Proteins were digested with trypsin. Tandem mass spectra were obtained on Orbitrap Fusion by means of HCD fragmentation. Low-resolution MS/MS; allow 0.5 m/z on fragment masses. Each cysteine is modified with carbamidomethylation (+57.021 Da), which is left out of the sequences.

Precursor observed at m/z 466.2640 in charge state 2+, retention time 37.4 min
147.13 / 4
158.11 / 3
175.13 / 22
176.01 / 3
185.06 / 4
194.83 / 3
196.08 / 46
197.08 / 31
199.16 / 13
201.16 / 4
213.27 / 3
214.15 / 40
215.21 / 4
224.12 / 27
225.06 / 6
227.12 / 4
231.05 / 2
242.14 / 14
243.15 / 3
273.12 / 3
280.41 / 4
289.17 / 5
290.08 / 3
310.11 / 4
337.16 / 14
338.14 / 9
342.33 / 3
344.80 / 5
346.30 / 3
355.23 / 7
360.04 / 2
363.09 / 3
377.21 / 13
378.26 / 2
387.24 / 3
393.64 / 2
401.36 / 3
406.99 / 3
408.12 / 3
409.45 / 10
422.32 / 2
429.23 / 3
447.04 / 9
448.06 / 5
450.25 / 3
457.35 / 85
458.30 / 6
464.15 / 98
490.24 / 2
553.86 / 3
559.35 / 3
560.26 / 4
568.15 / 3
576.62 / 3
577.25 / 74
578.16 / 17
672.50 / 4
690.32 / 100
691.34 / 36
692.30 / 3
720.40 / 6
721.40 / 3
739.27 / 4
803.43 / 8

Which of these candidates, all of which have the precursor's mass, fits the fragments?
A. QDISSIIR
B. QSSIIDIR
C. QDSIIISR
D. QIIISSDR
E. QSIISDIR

Final answer: D, QIIISSDR. Matching b and y ions: 4 for A, 2 for B, 3 for C, 10 for D and 3 for E.

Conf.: 0.99
Peak identities:
y1-NH3: 158.11
y1: 175.13
a2: 214.15
b2-H2O: 224.12
b2: 242.14
y2-NH3: 273.12
y2: 290.08
b3-H2O: 337.16
b3: 355.23
y3: 377.21
y3+i: 378.26
b4-H2O: 450.25
precursor-H2O(2+): 457.35
y4: 464.15
y5-H2O: 559.35
y5-NH3: 560.26
y5: 577.25
y5+i: 578.16
y6: 690.32
y6+i: 691.34
y7: 803.43